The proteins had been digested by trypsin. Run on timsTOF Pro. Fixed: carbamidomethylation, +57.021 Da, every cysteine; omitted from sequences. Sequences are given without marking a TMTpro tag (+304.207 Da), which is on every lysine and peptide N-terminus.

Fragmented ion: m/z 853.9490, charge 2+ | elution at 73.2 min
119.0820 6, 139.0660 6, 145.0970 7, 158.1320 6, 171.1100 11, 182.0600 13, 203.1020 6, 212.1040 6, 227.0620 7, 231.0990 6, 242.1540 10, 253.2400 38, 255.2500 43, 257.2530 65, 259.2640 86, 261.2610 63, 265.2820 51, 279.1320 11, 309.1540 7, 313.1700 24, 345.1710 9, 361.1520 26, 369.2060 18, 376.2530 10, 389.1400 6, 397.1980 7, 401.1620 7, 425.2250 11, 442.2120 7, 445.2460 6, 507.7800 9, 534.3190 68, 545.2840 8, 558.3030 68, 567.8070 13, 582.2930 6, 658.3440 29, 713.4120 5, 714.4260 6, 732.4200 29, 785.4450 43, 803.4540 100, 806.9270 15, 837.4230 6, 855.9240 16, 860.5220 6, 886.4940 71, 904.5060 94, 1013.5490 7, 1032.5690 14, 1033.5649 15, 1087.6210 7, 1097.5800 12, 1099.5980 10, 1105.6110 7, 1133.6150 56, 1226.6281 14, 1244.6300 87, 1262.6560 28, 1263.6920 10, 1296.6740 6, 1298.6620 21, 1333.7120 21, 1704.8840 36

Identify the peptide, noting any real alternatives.
ASAPTATQTEALQN
Estimated probability: 99%

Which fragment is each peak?
445.2460 (y4) | 1244.6300 (y12) | 376.2530 (b1 +A) | 534.3190 (b3 +SA) | 732.4200 (b5 +PT) | 803.4540 (b6 +A) | 904.5060 (b7 +T) | 1032.5690 (b8 +Q) | 1133.6150 (b9 +T) | 1262.6560 (b10 +E) | 1333.7120 (b11 +A) | 785.4450 (b6-H2O) | 886.4940 (b7-H2O) | 203.1020 (int(TE-CO)) | 231.0990 (int(TE)) | 1033.5649 (b8 isotope)